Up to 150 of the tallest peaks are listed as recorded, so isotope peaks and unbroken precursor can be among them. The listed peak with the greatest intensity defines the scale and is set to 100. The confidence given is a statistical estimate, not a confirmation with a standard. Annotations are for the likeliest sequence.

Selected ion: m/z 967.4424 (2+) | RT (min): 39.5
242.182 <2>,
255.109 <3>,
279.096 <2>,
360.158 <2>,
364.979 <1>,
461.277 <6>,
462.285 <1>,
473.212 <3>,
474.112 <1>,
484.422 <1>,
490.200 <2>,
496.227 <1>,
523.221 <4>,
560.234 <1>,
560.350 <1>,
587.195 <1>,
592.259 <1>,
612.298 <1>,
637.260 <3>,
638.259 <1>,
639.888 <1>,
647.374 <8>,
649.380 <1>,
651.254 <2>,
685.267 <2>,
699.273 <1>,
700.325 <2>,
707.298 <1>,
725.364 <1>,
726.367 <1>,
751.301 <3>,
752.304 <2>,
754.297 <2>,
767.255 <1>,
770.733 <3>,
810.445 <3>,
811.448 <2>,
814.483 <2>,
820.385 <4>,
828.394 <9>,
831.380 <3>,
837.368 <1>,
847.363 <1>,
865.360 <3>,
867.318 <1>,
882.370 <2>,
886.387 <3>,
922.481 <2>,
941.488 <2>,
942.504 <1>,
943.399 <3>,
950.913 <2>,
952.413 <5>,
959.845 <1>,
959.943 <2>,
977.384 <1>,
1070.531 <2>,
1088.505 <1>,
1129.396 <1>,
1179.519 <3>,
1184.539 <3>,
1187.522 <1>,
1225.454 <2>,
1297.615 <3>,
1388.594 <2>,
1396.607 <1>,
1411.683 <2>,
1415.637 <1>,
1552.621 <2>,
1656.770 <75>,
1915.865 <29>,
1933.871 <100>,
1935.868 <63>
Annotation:
| m/z | ion |
|---|---|
| 461.277 | y4 |
| 560.350 | y5 +V |
| 647.374 | y6 +S |
| 810.445 | y7 +Y |
| 941.488 | y8 +M |
| 1297.615 | y11 +NNQ |
| 1411.683 | y12 +N |
| 828.394 | y14 2+ +PF |
| 279.096 | b2 +YD |
| 523.221 | b4 +PF |
| 637.260 | b5 +N |
| 751.301 | b6 +N |
| 865.360 | b7 +N |
| 1933.871 | parent |
| 462.285 | y4 13C |
| 638.259 | b5 13C |
| 752.304 | b6 13C |
| 811.448 | y7 13C |
Shortlist:
1. YDPFNNNQMYSVNSIK (0.90)
Monoisotopic mass: 1932.8676 Da
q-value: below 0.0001
Source protein: SusC-like TonB-dependent receptor (Fjoh_0403, A5FMY7)
Protein's organism: Flavobacterium johnsoniae
Residues the ladder does not order: Y1-D2, P3-F4, N13-K16

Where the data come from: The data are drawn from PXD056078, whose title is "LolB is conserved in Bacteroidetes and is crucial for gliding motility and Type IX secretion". Taxonomy: Flavobacterium johnsoniae. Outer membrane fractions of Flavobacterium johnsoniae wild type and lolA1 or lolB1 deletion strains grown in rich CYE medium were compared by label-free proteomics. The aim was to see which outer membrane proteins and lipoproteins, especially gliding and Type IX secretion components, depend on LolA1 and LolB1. Protein digestion was performed with trypsin. Spectra were acquired on timsTOF Pro.